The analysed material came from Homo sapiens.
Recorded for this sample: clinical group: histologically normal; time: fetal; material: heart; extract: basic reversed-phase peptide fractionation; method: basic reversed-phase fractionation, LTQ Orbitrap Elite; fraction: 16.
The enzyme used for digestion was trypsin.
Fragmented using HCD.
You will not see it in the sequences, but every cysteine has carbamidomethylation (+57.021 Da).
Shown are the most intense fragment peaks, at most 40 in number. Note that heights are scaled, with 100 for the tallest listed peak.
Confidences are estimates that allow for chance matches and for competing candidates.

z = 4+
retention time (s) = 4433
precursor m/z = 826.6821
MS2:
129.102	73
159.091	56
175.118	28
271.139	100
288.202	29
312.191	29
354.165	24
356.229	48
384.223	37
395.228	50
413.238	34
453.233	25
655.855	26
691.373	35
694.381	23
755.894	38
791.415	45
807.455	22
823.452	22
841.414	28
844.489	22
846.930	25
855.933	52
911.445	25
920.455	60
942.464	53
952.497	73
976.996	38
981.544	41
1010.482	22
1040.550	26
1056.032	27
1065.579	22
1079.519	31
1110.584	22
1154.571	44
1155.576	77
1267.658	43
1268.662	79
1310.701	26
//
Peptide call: [Gln->pyro-Glu]-QLEVEKLELQSALEEAEASLEHEEGKILR
Match confidence: confident, 99%
Modifications: cyclisation to pyroglutamate on the N-terminus | Molecular formula: C143H235N37O52 | Error: +3.4 ppm | Share of listed intensity explained: 45% | Cleavages seen: 18 of 28 | Protein: Myosin-6 (MYH6, P13533) | Position in protein: 1534-1562 | Precursor neutral mass: 3302.699 Da | Stretches of unproven order: Q1-E3, E5-L7, S11-A12, S19-L20, E23-I27
Fragment assignments: [(175.12, "y1"), (288.20, "y2"), (844.49, "y7"), (981.54, "y8"), (1110.58, "y9"), (1310.70, "y11"), (655.86, "y11^2+"), (691.37, "y12^2+"), (755.89, "y13^2+"), (791.42, "y14^2+"), (855.93, "y15^2+"), (920.46, "y16^2+"), (977.00, "y17^2+"), (1056.03, "y19^2+"), (354.17, "b3"), (453.23, "b4"), (823.45, "b7"), (952.50, "b8"), (1065.58, "b9"), (846.93, "y15-H2O^2+"), (911.45, "y16-H2O^2+")]